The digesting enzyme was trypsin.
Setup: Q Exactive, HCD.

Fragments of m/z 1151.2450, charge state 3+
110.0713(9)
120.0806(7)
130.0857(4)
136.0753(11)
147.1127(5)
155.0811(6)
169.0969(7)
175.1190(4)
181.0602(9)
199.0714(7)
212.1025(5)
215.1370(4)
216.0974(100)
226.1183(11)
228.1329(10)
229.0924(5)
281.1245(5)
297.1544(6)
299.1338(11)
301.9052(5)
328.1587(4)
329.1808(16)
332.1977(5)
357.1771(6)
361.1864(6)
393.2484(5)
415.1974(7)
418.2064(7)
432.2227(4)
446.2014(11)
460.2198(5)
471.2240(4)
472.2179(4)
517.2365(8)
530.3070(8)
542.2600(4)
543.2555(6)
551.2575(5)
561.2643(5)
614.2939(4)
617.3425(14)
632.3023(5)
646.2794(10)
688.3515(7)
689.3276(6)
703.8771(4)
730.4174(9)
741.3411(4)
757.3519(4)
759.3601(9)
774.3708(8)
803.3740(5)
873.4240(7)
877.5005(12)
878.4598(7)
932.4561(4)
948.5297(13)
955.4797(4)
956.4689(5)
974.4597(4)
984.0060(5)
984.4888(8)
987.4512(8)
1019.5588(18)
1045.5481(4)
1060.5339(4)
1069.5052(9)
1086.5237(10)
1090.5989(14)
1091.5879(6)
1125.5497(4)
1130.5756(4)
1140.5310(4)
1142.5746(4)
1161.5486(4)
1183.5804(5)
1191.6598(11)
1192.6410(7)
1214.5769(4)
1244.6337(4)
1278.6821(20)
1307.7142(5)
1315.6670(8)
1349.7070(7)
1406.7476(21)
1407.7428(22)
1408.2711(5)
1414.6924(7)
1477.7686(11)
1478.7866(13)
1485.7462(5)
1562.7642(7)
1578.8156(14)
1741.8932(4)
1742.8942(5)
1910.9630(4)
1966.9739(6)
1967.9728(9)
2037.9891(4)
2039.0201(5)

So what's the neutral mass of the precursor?
3450.713 Da, obtained as 3 × (m/z − 1.00728).

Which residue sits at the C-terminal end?
Lysine [K].

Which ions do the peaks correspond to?
y1+ (147.1127) | y3+ (393.2484) | y4+ (530.3070) | y5+ (617.3425) | y6+ (730.4174) | y7+ (877.5005) | y8+ (948.5297) | y9+ (1019.5588) | y10+ (1090.5989) | y11+ (1191.6598) | y12+ (1278.6821) | y13+ (1349.7070) | y14+ (1406.7476) | y14++ (703.8771) | y15+ (1477.7686) | y16+ (1578.8156) | y17+ (1741.8932) | y19++ (955.4797) | y20+ (1966.9739) | y20++ (984.0060) | b2+ (216.0974) | b3+ (329.1808) | b7+ (774.3708) | b9+ (974.4597) | b13+ (1414.6924) | b14+ (1485.7462) | y1-NH3+ (130.0857) | y22-NH3++ (1060.5339) | b2-NH3+ (199.0714) | b7-NH3+ (757.3519) | b11-H2O+ (1183.5804) | int(GP) (155.0811) | int(PA) (169.0969) | int(AGP) (226.1183) | int(LN) (228.1329) | int(NN) (229.0924) | int(PSN-H2O) (281.1245) | int(AGPA) (297.1544) | int(PSN) (299.1338) | int(NNV) (328.1587) | int(AFL) (332.1977) | int(ELN) (357.1771) | int(AAAF) (361.1864) | int(PSNF) (446.2014) | int(PSNFA) (517.2365) | int(PAYTAG) (561.2643) | int(PSNFAE) (646.2794) | imm. H (110.0713) | imm. F (120.0806) | imm. Y (136.0753) | y14+ M+1 (1407.7428) | y17+ M+1 (1742.8942) | y20+ M+1 (1967.9728)

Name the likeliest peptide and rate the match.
{"SQLPSNFAELNNVAGPAYTAGASTAAAFLSHFVK": 0.99}

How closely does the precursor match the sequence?
That is an error of -2.2 ppm, since the calculated m/z is 1151.2475.

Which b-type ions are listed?
b2, b3, b7, b9, b13 and b14.